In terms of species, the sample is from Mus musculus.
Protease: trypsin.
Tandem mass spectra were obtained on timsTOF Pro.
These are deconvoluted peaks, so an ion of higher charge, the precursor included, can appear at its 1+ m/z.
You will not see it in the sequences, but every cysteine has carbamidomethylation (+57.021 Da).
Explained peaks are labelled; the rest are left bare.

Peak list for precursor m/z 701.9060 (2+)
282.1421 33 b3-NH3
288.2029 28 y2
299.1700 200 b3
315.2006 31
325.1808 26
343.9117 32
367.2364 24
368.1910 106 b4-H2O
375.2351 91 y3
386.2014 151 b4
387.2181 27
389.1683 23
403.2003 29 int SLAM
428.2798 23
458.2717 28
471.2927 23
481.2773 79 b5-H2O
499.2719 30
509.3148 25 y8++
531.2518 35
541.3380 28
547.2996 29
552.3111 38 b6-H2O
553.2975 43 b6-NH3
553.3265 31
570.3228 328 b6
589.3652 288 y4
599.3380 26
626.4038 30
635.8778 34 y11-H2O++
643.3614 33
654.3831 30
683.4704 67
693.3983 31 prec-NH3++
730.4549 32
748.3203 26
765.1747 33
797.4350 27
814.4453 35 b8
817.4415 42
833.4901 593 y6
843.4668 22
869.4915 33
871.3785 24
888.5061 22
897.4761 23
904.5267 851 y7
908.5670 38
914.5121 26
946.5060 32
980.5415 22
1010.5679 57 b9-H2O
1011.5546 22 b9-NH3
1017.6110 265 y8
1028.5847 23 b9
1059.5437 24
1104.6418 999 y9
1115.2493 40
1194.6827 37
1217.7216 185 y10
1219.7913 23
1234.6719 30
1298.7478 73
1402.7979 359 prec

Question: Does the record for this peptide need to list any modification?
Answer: Yes, report hydroxyisobutyrylation on K9.

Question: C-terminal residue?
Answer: The residue is arginine (R).

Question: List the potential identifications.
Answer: NALSLAMLK[+86.0368]SLR
Reliability: probable, 90%

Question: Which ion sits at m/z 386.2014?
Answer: The identity of the m/z 386.2014 peak is b4: the first 4 residues (NALS), charge 1+.

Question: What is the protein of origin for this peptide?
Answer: Enoyl-CoA hydratase domain-containing protein 3, mitochondrial (Echdc3, Q9D7J9), residues 68 to 79.

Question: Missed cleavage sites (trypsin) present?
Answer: No, none.